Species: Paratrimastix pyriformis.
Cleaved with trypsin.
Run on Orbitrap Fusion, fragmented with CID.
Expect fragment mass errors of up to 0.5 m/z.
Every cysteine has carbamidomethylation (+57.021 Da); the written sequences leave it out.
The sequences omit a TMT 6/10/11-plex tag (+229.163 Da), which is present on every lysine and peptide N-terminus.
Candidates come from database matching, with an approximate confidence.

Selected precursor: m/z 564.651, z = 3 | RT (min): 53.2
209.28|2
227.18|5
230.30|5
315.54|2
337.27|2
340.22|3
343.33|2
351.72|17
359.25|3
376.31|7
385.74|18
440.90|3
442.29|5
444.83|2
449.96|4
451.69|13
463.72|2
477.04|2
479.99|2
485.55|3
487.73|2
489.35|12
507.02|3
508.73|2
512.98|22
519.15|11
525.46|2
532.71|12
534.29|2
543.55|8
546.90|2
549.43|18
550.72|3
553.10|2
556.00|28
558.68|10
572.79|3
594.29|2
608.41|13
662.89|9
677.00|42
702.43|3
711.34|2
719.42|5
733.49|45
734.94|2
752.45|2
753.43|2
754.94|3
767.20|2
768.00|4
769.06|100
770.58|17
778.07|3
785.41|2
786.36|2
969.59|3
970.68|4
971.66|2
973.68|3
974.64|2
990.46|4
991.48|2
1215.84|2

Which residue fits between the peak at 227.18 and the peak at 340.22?
The peaks are 113.04 apart, matching leucine or isoleucine (L/I) with residue mass 113.08.

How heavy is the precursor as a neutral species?
Take the m/z, subtract 1.00728, multiply what remains by 3, and you get 1690.931 Da.

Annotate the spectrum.
y2 227.18; y3 340.22; y8 990.46; b2 702.43; b2++ 351.72; b5++ 572.79; b6++ 608.41; b7++ 677.00; b7+++ 451.69; b8++ 733.49; b8+++ 489.35; b9++ 769.06; b9+++ 512.98; prec-H2O+++ 558.68; y8 13C 991.48

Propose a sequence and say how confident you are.
KDWQQAHLAH [high, 99%]

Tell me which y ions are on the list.
y2, y3 and y8.

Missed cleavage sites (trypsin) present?
Yes, 1; the enzyme did not cut after K1.

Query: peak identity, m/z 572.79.
The m/z 572.79 peak is b5++, meaning the first 5 residues (KDWQQ), charge 2+.